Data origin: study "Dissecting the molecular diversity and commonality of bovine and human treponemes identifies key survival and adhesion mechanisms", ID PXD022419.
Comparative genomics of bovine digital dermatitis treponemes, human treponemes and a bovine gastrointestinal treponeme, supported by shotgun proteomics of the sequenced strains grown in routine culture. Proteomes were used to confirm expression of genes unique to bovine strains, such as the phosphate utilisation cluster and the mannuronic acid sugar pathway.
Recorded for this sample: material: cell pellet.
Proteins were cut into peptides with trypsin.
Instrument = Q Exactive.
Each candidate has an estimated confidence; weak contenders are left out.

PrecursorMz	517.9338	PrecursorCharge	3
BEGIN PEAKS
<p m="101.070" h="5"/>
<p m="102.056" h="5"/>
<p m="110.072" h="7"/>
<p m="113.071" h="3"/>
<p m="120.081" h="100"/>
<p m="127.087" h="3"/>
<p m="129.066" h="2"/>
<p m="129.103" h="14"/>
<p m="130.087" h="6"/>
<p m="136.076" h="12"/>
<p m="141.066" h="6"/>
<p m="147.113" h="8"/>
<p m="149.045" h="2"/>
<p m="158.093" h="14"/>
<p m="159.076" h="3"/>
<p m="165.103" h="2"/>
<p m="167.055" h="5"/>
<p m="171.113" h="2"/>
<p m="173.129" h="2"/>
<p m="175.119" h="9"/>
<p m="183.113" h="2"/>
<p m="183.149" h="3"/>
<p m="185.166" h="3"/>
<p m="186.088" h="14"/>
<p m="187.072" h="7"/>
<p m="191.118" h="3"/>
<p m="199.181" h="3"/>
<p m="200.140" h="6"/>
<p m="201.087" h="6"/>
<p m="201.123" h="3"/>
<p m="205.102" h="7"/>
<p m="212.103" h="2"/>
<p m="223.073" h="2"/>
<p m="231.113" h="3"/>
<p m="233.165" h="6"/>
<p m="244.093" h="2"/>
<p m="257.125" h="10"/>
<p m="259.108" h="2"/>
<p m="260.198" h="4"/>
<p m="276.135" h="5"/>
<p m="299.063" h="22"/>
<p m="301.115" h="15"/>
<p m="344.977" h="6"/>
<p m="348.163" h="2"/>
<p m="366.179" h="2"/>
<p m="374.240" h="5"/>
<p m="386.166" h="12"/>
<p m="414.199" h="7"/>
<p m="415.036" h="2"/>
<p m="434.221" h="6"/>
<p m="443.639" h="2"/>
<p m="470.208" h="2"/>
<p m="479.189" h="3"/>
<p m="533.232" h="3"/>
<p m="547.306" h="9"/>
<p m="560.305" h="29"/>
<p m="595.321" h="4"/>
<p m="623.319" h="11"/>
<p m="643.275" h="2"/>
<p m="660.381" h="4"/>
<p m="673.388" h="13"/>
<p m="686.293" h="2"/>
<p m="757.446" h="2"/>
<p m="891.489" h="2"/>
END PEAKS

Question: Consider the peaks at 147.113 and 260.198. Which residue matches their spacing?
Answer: Gap 113.085: leucine or isoleucine (L/I), residue mass 113.084.

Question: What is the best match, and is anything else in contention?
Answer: NAAEFQAFIGENIK (high)

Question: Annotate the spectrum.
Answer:
Q immonium 101.070
E immonium 102.056
F immonium 120.081
y1-H2O 129.103
y1-NH3 130.087
y1 147.113
a2 158.093
internal-GE-CO 159.076
internal-IG 171.113
b2 186.088
internal-GE 187.072
internal-AE 201.087
internal-EN 244.093
b3 257.125
y2 260.198
internal-FQ 276.135
internal-GEN 301.115
y3 374.240
b4 386.166
internal-IGEN 414.199
b5 533.232
y5 560.305
y6 673.388
y8 891.489

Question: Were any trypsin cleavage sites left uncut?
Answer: Zero missed sites.

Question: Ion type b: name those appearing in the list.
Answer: b2, b3, b4 and b5.

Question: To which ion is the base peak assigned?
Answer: Identity of m/z 120.081: F immonium - the immonium ion of phenylalanine.

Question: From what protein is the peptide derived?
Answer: Ribosome maturation factor RimP (rimP, A0AA87THJ1, Treponema medium), residues 90 to 103.